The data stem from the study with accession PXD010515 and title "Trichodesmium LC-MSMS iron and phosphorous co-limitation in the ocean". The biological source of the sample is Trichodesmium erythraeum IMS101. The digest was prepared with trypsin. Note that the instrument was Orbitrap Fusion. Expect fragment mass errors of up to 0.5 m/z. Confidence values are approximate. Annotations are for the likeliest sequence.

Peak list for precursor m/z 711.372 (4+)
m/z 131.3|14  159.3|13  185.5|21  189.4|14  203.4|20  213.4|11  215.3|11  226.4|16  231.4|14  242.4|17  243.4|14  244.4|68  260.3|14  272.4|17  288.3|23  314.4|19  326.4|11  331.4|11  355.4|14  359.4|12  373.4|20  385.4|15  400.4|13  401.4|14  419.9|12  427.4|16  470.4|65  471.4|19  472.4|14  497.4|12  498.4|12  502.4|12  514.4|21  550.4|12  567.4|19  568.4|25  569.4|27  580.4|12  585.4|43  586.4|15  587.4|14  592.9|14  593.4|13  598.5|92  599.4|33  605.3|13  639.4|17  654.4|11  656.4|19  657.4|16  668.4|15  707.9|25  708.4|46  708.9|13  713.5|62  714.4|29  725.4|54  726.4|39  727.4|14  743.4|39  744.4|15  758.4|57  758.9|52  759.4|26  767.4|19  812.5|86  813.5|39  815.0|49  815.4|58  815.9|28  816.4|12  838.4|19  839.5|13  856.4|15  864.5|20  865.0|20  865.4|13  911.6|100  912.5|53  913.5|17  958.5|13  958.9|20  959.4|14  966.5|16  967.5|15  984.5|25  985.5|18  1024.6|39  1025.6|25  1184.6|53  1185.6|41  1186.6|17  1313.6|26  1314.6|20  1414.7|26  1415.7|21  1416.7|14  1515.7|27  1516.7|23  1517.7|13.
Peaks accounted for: 244.4: y(2), 373.4: y(3), 470.4: y(4), 598.5: y(5), 713.5: y(6), 812.5: y(7), 911.6: y(8), 1024.6: y(9), 1184.6: y(10), 592.9: y(10)++, 1313.6: y(11), 1414.7: y(12), 707.9: y(12)++, 1515.7: y(13), 758.4: y(13)++, 815.0: y(14)++, 865.0: y(15)++, 958.9: y(17)++, 159.3: b(2), 272.4: b(3), 400.4: b(4), 514.4: b(5), 585.4: b(6), 656.4: b(7), 743.4: b(8), 856.4: b(9), 984.5: b(11), 580.4: y(5)-H2O, 497.4: b(5)-NH3, 567.4: b(6)-H2O, 568.4: b(6)-NH3, 725.4: b(8)-H2O, 838.4: b(9)-H2O, 639.4: b(7)-NH3 or y(17)+++, 966.5: b(19)++ or b(11)-H2O, 471.4: y(4) isotope, 586.4: b(6) isotope, 599.4: y(5) isotope, 714.4: y(6) isotope, 744.4: b(8) isotope, 813.5: y(7) isotope, 912.5: y(8) isotope, 985.5: b(11) isotope, 1025.6: y(9) isotope, 1185.6: y(10) isotope, 1314.6: y(11) isotope, 1415.7: y(12) isotope, 1516.7: y(13) isotope
Assignment: SALQNAASIAGMVLTTEC[+57.0215]IVVDKPEPK 99%
Modifications: carbamidomethylation on C18; Elemental formula: C122H208N32O41S2; Calculated monoisotopic mass: 2841.4616 Da; Explained intensity: 63%; Protein: Chaperonin GroEL 2 (groEL2, Q10WQ4); Location: 502-528; Protein's organism: Trichodesmium erythraeum; Order taken from the database: S1-A2, P26-K27